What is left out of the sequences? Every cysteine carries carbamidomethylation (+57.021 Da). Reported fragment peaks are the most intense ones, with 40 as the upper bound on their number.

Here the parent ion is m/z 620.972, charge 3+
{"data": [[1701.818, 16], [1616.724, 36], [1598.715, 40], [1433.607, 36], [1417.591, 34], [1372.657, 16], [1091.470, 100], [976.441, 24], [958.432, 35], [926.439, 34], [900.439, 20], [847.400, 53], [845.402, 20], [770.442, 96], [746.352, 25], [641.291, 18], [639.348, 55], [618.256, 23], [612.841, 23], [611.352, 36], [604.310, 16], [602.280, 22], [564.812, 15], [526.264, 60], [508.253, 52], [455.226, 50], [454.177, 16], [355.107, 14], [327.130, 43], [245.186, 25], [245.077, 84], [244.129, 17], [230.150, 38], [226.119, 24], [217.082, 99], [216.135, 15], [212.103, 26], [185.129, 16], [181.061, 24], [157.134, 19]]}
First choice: DETKQDKMDPNDKALL
Confidence: strong
Modified residues: none; Share of listed intensity explained: 68%; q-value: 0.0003; Protein match: ABC transmembrane type-1 domain-containing protein (haf-3, O17895); Location: 116-131; Organism: Caenorhabditis elegans; Neutral mass: 1859.894 Da
Interpreted peaks: 245.19 y2 | 770.44 y7 | 245.08 b2 | 602.28 b5 | 845.40 b7 | 976.44 b8 | 1091.47 b9 | 1417.59 b12 | 1616.72 b14 | 958.43 b8-H2O | 1598.72 b14-H2O | 217.08 a2 | 157.13 int AL-CO | 185.13 int AL | 212.10 int PN | 216.14 int DK-CO | 230.15 int TK | 244.13 int DK | 327.13 int DPN | 455.23 int PNDK | 526.26 int PNDKA | 639.35 int PNDKAL

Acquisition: The sample is from Caenorhabditis elegans. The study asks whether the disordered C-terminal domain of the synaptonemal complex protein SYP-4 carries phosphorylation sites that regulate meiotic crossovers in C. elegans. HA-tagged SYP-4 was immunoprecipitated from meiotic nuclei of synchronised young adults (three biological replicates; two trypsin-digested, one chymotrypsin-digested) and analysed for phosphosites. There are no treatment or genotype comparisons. Experimental condition: strain: syp-4::ha(ie29); gfp::cosa-1(meIs8); genotype: HA-tagged SYP-4, GFP-tagged COSA-1; material: meiotic nuclei from germline; time: young adult (48 hours after L1); medium: peptone-enriched nematode growth medium with E. coli OP50; treatment: bait: anti-HA antibody (SYP-4::HA); extract: anti-HA immunoprecipitation, in-gel digestion. Proteolysis was carried out with chymotrypsin.